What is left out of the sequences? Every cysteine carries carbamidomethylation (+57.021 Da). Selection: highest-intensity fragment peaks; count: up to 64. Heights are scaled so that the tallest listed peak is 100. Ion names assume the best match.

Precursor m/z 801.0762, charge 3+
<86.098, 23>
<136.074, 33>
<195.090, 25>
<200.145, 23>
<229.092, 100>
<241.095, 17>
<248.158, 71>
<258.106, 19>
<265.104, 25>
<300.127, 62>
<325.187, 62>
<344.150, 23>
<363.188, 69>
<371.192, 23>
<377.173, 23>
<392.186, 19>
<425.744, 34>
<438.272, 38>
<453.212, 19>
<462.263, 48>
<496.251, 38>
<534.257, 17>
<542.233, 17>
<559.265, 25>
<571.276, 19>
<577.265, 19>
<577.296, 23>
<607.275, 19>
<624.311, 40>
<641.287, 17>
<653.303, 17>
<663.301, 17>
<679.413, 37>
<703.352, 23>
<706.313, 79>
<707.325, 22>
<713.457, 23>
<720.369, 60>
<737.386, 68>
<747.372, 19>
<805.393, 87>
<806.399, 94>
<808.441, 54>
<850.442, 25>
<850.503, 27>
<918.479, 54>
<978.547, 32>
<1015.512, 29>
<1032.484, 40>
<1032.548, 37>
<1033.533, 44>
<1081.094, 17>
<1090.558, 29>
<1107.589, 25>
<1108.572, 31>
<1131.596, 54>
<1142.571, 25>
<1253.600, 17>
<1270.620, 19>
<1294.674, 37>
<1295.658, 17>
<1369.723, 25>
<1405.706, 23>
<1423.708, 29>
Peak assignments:
| m/z | ion |
|---|---|
| 248.158 | y(2) |
| 363.188 | y(3) |
| 462.263 | y(4) |
| 706.313 | y(6) |
| 805.393 | y(7) |
| 918.479 | y(8) |
| 1131.596 | y(10) |
| 1294.674 | y(11) |
| 1423.708 | y(12) |
| 229.092 | b(2) |
| 300.127 | b(3) |
| 496.251 | b(5) |
| 624.311 | b(6) |
| 737.386 | b(7) |
| 978.547 | b(9) |
| 1107.589 | b(10) |
| 1270.620 | b(11) |
| 1369.723 | b(12) |
| 559.265 | y(5)-H2O |
| 1015.512 | y(9)-NH3 |
| 1405.706 | y(12)-H2O |
| 703.352 | y(12)-H2O++ |
| 607.275 | b(6)-NH3 |
| 720.369 | b(7)-NH3 |
| 1090.558 | b(10)-NH3 |
| 1253.600 | b(11)-NH3 |
| 325.187 | PVQ internal |
| 371.192 | LQE internal |
| 438.272 | PVQI internal |
| 534.257 | LQEY internal |
| 679.413 | PVQILQ internal |
| 86.098 | imm. L/I |
| 136.074 | imm. Y |
Proposed sequence: NNAPVQILQEYVNLVEDVDTK
Estimated confidence: 99%
Mods: none | Mass error: -4.4 ppm | Explained intensity: 63% | Taxon: Homo sapiens | Measured neutral mass: 2400.207 Da

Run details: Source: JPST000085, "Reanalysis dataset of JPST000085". The sample is from Homo sapiens. The sample: strain: 585A1 induced pluripotent stem cell line; material: cells. Protease: trypsin. The mass spectrometer was TripleTOF 5600.